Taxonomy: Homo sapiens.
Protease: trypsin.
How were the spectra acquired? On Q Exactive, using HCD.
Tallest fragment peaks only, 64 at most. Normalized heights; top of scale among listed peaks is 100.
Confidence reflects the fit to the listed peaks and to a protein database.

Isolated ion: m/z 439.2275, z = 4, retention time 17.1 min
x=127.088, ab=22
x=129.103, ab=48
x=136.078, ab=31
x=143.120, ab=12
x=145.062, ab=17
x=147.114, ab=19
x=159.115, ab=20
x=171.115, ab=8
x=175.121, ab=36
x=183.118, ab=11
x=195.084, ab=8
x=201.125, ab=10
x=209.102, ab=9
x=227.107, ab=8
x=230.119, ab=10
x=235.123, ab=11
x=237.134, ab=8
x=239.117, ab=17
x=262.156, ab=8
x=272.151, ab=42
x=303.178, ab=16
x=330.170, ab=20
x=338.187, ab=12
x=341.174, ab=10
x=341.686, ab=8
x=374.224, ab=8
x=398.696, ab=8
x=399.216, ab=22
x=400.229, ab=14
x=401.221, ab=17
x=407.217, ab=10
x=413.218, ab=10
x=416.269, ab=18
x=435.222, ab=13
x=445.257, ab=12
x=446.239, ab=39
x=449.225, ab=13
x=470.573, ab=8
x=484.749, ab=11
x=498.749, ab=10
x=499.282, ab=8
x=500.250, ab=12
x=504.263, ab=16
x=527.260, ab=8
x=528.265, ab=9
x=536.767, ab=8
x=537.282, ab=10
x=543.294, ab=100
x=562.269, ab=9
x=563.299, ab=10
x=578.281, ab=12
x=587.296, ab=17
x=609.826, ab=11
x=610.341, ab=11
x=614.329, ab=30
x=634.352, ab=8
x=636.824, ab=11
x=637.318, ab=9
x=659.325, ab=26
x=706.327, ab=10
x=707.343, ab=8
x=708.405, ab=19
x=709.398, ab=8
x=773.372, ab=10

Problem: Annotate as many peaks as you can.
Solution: 175.121 [y1+], 262.156 [y2+], 446.239 [y4+], 543.294 [y5+], 272.151 [y5++], 614.329 [y6+], 536.767 [y10++], 587.296 [y11++], 636.824 [y12++], 470.573 [y13+++], 504.263 [y14+++], 537.282 [y15+++], 145.062 [b2+], 341.686 [b7++], 527.260 [b16+++], 578.281 [y11-H2O++], 563.299 [b6-H2O+], 338.187 [int(VTH)]

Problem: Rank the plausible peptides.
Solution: GSVTHVTSFSHAPPSSR (confidence 99%)

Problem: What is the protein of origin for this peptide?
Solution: Smoothelin (SMTN, P53814), residues 522 to 538.

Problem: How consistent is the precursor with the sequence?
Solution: We calculate m/z 439.2209, so the error is +15.1 ppm.

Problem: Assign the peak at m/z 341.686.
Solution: Ion: b7++. m/z: 341.686. Corresponds to the first 7 residues (GSVTHVT), charge 2+.